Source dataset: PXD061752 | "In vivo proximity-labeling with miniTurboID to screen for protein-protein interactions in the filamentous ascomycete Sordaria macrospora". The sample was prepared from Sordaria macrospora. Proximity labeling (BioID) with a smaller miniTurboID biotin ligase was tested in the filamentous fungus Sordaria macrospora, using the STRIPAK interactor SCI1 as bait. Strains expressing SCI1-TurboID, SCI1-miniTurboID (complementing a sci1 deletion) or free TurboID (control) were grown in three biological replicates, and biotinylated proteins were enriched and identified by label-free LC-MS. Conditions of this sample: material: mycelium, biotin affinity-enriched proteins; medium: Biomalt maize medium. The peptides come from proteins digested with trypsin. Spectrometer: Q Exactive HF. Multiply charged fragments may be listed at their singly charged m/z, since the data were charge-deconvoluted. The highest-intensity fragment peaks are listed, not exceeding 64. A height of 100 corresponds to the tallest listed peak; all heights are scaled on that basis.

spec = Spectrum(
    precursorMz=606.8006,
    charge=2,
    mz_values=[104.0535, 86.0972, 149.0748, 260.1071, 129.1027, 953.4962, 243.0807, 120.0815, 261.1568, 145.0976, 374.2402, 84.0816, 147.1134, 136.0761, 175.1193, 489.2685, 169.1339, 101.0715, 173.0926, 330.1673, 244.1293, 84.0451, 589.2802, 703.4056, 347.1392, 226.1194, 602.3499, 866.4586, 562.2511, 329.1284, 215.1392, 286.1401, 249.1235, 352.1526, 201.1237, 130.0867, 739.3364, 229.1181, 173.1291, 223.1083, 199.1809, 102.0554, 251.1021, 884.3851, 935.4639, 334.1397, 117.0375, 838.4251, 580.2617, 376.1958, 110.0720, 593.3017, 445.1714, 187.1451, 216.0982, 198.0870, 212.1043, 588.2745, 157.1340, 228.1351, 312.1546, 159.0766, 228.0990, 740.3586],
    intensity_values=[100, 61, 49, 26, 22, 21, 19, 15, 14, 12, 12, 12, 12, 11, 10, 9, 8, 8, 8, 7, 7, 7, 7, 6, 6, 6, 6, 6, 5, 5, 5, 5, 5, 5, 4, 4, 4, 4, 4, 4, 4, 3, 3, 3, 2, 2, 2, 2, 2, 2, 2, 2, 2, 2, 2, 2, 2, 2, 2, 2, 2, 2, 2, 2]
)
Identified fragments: Imm-Q-17 (84.0451), Imm-K-17 (84.0816), Imm-L/I (86.0972), Imm-Q (101.0715), Imm-M (104.0535), y1-18 (129.1027), y1-17 (130.0867), Imm-Y (136.0761), y1 (147.1134), internal TL-28 (187.1451), internal QS-18 (198.0870), internal LD-28 (201.1237), internal TL (215.1392), internal QS (216.0982), internal SY-28 (223.1083), internal LN (228.1351), internal LD (229.1181), b2-17 (243.0807), y2-17 (244.1293), internal SY (251.1021), b2 (260.1071), y2 (261.1568), internal TLD-18 (312.1546), b3-18 (329.1284), internal TLD (330.1673), internal SYT-18 (334.1397), b3 (347.1392), internal SYT (352.1526), y3 (374.2402), y4 (489.2685), y5 (602.3499), y6 (703.4056), y7 (866.4586), y8 (953.4962)
Proposed peptide: MQSYTLDLNK
How sure: confident, 99%
Intensity explained: 70% | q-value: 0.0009 | Organism: Sordaria macrospora